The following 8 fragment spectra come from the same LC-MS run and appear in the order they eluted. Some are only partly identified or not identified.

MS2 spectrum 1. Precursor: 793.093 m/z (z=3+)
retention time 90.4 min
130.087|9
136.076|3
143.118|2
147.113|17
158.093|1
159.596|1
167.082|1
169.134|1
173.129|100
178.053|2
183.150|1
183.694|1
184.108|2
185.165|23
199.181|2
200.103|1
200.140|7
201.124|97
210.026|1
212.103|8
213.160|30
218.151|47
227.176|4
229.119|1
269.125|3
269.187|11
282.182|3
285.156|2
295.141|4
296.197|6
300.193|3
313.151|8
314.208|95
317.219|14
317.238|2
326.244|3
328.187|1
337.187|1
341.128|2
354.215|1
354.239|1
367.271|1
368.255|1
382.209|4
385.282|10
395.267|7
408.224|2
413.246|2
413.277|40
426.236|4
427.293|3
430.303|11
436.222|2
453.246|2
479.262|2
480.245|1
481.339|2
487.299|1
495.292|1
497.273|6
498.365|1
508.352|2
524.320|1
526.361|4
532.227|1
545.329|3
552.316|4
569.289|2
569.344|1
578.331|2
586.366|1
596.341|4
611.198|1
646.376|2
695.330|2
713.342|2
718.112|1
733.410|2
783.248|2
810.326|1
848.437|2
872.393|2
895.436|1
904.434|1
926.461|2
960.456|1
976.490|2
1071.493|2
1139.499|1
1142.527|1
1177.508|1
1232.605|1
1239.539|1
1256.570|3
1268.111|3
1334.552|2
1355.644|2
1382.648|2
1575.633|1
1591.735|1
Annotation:
130.087	y1-NH3+
147.113	y1+
173.129	a2+
184.108	internal PN-CO
185.165	internal LV-CO
199.181	internal LL-CO
200.103	internal AQ
200.140	y2-H2O+
201.124	b2+
212.103	internal PN
213.160	internal LV
218.151	y2+
227.176	internal LL
229.119	internal DL
285.156	internal AVN
295.141	internal PNT-H2O
296.197	b3-H2O+
300.193	y3-NH3+
313.151	internal PNT
314.208	b3+
317.219	y3+
326.244	internal LLV
328.187	internal DLV
385.282	a4+
395.267	b4-H2O+
413.277	b4+
426.236	internal IPNT
430.303	y4+
497.273	internal PNTLA
498.365	a5+
508.352	b5-H2O+
526.361	b5+
545.329	y5+
596.341	internal PNTLAV
646.376	y6+
733.410	y7+
872.393	y8+
926.461	y18++
1071.493	y10+
1142.527	y11+
1239.539	y12-NH3+
1256.570	y12+
1355.644	y13+
Ranking: {"SLLVIPNTLAVNAAQDSTDLVAK plus an aluminium ion in place of three protons (+23.958 Da), site not determined": 0.90}
Organism: Homo sapiens; Observed mass: 2376.257 Da

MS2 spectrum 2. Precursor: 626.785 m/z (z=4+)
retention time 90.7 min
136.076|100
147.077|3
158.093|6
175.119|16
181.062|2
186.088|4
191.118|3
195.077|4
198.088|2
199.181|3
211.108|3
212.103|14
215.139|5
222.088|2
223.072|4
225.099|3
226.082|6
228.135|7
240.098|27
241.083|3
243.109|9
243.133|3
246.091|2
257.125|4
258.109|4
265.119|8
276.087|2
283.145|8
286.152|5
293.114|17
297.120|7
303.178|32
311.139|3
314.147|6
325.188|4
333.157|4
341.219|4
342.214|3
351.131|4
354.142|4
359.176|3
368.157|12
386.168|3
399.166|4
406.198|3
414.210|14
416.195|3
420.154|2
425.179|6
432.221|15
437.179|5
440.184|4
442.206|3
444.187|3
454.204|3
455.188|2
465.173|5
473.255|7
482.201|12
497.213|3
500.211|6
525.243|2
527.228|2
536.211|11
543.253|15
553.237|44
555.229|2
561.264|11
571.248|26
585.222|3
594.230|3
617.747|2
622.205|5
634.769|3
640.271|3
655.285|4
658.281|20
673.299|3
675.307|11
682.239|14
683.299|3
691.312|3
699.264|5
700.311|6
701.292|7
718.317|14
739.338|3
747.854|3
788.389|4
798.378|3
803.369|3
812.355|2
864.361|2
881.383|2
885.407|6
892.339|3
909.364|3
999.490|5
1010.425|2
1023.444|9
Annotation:
136.076	Y immonium
158.093	y1-NH3+
175.119	y1+
186.088	internal NA
212.103	internal PN
215.139	internal EI-CO
228.135	internal LN
240.098	b2-H2O+
241.083	b2-NH3+
243.109	internal QN
243.133	internal EI
246.091	internal NM
257.125	internal QQ
258.109	b2+
283.145	internal FY-CO
286.152	y2-NH3+
293.114	y4++
303.178	y2+
311.139	internal FY
314.147	internal QNA
325.188	internal PNL
333.157	internal NAF
341.219	internal ILN
359.176	internal LNM
368.157	b3-H2O+
386.168	b3+
406.198	internal YEI
414.210	y3-H2O+
432.221	y3+
440.184	internal FYE
442.206	internal QQNA
455.188	y7-NH3++
482.201	b4-H2O+
500.211	b4+
543.253	a5+
553.237	b5-H2O+
571.248	b5+
585.222	y4+
634.769	y10++
682.239	y5-NH3+
691.312	y11++
699.264	y5+
700.311	b6-H2O+
701.292	b6-NH3+
718.317	b6+
739.338	y12-NH3++
747.854	y12++
803.369	y13-H2O++
812.355	y6+
864.361	b7-NH3+
881.383	b7+
909.364	y7-NH3+
1010.425	b8+
1023.444	y8+
Ranking: {"EQQNAFYEILNMPNLNEEQR plus an aluminium ion in place of three protons (+23.958 Da), site not determined": 0.90}
Organism: Staphylococcus aureus; Observed mass: 2503.111 Da

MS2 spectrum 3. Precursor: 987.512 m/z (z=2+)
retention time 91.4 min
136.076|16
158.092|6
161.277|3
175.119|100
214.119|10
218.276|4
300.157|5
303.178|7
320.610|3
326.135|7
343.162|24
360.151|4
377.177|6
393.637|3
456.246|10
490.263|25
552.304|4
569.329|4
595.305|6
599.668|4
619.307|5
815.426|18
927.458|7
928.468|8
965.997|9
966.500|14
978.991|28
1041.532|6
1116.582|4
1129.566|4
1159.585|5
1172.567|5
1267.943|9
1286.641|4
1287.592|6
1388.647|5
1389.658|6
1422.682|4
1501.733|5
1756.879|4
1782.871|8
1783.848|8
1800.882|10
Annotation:
158.092	y1-NH3+
175.119	y1+
214.119	b2+
343.162	b3+
360.151	y3-NH3+
377.177	y3+
456.246	b4+
490.263	y4+
569.329	b5+
595.305	y10++
619.307	y5+
815.426	y7+
978.991	parent-NH3++
1041.532	y9-NH3+
1159.585	b10+
1172.567	y10-NH3+
1287.592	y11-NH3+
1388.647	y12-NH3+
1389.658	y12-NH3+ iso1
1501.733	y13-NH3+
1782.871	b16-NH3+
Ranking: {"(carb)-GIEILTDMSRPVELSDR": 0.90}
Organism: Homo sapiens; Observed mass: 1973.009 Da

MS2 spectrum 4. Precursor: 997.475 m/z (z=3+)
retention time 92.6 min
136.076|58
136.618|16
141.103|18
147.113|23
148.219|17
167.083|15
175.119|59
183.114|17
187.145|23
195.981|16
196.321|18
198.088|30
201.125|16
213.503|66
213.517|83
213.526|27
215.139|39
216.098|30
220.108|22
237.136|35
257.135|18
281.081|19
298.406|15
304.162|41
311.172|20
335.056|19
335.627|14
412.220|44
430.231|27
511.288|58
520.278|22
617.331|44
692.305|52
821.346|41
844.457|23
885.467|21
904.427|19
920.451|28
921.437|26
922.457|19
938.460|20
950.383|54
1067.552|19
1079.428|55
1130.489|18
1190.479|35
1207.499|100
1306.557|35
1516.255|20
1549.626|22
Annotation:
175.119	y1+
183.114	internal TV-H2O
187.145	a2+
198.088	internal NT-H2O
201.125	internal TV
215.139	b2+
216.098	internal NT
304.162	y2+
311.172	b3-H2O+
412.220	b4-H2O+
430.231	b4+
511.288	b5-H2O+
520.278	internal PPPLD
617.331	internal PPPPLD
692.305	y5+
821.346	y6+
920.451	b8-H2O+
921.437	b8-NH3+
938.460	b8+
950.383	y7+
1079.428	y8+
1190.479	y9-NH3+
1207.499	y9+
1306.557	y10+
1549.626	y12+
Ranking: {"TLNTVFDFPPPPLDQVQEEEC(cam)EVER selected as M+2": 0.99}
Organism: Homo sapiens; Observed mass: 2989.403 Da (M+2 peak)

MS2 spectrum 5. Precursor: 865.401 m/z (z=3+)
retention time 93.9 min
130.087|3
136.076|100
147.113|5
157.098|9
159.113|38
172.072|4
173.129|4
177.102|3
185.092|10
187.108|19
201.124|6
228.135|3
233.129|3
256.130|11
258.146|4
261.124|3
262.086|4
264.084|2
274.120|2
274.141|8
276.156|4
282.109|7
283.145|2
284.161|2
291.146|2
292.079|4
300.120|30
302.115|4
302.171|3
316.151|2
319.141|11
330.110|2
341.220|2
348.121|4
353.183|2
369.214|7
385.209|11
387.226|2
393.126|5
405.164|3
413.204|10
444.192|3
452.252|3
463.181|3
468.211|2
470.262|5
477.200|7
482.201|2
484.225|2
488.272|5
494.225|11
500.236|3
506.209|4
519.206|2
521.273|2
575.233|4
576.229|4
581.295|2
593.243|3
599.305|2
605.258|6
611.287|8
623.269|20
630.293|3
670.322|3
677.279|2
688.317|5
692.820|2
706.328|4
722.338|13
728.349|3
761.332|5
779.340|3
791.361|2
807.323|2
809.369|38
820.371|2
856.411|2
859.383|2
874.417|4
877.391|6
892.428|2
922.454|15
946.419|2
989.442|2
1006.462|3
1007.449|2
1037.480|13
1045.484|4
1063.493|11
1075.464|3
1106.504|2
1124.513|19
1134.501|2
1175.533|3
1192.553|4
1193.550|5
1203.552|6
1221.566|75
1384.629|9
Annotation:
130.087	y1-NH3+
136.076	Y immonium
147.113	y1+
157.098	internal PS-CO
159.113	a2+
172.072	internal NG
173.129	internal SL-CO
185.092	internal PS
187.108	b2+
201.124	internal SL
228.135	internal IN
233.129	internal YP-CO
256.130	b3-H2O+
258.146	y2-H2O+
261.124	internal YP
262.086	internal TC(cam)
264.084	internal C(cam)M-CO
274.141	b3+
276.156	y2+
282.109	internal PSD-H2O
284.161	internal SLT-H2O
292.079	internal C(cam)M
300.120	internal PSD
302.171	internal SLT
316.151	internal SDI
319.141	internal NGF
330.110	internal EW(diox)-H2O
348.121	internal EW(diox)
369.214	b4-H2O+
387.226	b4+
393.126	internal TC(cam)M
405.164	internal C(cam)MI
413.204	internal PSDI
463.181	internal YPSD
470.262	b5-H2O+
477.200	y3-NH3+
482.201	internal NGFY
488.272	b5+
494.225	y3+
500.236	internal PSDIS
506.209	internal LTC(cam)M
519.206	internal C(cam)MIN
576.229	internal VEW(diox)E
599.305	internal PSDISV
605.258	y4-H2O+
611.287	y10++
623.269	y4+
630.293	b6-H2O+
692.820	y11++
722.338	y5+
761.332	b7-H2O+
779.340	b7+
791.361	y6-H2O+
809.369	y6+
874.417	b8-H2O+
892.428	b8+
922.454	y7+
989.442	b9-NH3+
1006.462	b9+
1037.480	y8+
1045.484	b10-H2O+
1063.493	b10+
1106.504	y9-H2O+
1124.513	y9+
1192.553	b11-H2O+
1193.550	b11-H2O+ iso1
1203.552	y10-H2O+
1221.566	y10+
1384.629	y11+
Ranking: {"SVSLTC(cam)MINGFYPSDISVEW(diox)EK": 0.90}
Observed mass: 2593.181 Da

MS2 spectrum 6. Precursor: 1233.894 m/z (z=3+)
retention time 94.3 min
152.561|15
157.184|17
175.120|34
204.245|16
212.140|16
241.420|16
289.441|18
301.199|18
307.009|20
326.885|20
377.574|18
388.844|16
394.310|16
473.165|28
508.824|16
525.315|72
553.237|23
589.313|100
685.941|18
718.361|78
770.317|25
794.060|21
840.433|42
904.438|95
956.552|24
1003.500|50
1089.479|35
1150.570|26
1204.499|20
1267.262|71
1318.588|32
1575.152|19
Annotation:
175.120	y1+
473.165	internal NNED
525.315	y5-CH4SO+
589.313	y5+
718.361	y6+
770.317	b7+
840.433	y7-CH4SO+
904.438	y7+
1003.500	y8+
1089.479	b10+
1150.570	y9+
1204.499	b11+
Ranking: {"HAQGGTW(diox)YGVDINNEDIADNFEAFVWEPAM(ox)VR": 0.35, "something else": 0.65}
Observed mass: 3698.660 Da

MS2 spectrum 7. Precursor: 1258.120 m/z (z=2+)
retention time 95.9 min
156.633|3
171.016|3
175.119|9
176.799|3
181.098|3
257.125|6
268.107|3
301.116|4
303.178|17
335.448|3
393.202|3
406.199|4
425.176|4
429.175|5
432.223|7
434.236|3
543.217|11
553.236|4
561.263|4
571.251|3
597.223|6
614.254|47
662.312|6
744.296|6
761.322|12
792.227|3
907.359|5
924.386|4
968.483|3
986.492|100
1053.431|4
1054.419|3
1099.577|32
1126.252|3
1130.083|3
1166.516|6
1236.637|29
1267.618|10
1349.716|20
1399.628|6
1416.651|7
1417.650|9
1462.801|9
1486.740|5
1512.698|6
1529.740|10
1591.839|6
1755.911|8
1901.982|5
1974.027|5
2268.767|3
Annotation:
175.119	y1+
257.125	internal QQ
301.116	b2+
303.178	y2+
406.199	internal YEI
429.175	b3+
432.223	y3+
543.217	b4+
561.263	y4+
597.223	b5-NH3+
614.254	b5+
662.312	y5+
744.296	b6-NH3+
761.322	b6+
907.359	b7-NH3+
924.386	b7+
968.483	y8-H2O+
986.492	y8+
1053.431	b8+
1099.577	y9+
1166.516	b9+
1236.637	y10+
1349.716	y11+
1399.628	b11-NH3+
1416.651	b11+
1417.650	b11+ iso1
1462.801	y12+
1529.740	b12+
1591.839	y13+
1901.982	y15+
Ranking: {"(carb)-EQQNAFYEILHLPNLTEEQR": 0.90}
Organism: Staphylococcus aureus; Observed mass: 2514.225 Da

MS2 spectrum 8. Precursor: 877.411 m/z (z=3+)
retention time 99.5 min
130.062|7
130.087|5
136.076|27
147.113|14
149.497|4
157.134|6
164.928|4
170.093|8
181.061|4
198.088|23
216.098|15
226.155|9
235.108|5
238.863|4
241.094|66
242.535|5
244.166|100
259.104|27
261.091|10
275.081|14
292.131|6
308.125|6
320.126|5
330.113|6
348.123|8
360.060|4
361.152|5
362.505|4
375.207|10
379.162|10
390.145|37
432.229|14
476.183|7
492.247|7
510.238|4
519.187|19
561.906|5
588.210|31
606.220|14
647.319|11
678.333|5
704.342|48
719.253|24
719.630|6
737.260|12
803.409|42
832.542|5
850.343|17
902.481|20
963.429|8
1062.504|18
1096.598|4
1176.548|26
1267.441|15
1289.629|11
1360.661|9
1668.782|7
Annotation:
130.087	y1-NH3+
136.076	Y immonium
147.113	y1+
198.088	internal SQ-H2O
216.098	internal SQ
226.155	y2-H2O+
235.108	internal YA
241.094	b2-H2O+
244.166	y2+
259.104	b2+
261.091	internal ME
275.081	internal NC(cam)
292.131	internal GYA
308.125	internal SGY
330.113	internal MES-H2O
348.123	internal MES
375.207	y3+
379.162	internal SGYA
390.145	b3+
432.229	y4+
476.183	internal QMES
519.187	b4+
588.210	b5-H2O+
606.220	b5+
647.319	y6+
704.342	y7+
719.253	b6-H2O+
737.260	b6+
803.409	y8+
850.343	b7+
902.481	y9+
963.429	b8+
1062.504	y10+
1176.548	y11+
1289.629	y12+
Ranking: {"(carb)-SQMESMLISGYALNC(cam)VVGSQGMPK": 0.90}
Organism: Homo sapiens; Observed mass: 2629.211 Da

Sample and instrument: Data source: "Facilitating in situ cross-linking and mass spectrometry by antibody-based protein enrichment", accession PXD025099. Organism(s): Homo sapiens. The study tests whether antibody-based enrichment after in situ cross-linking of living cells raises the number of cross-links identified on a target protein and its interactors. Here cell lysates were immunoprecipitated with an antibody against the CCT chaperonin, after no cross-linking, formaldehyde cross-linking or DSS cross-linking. The sample: treatment: no cross-linker; extract: anti-CCT antibody immunoprecipitation. The sample was digested using trypsin. Recorded with HCD fragmentation (instrument: Q Exactive HF).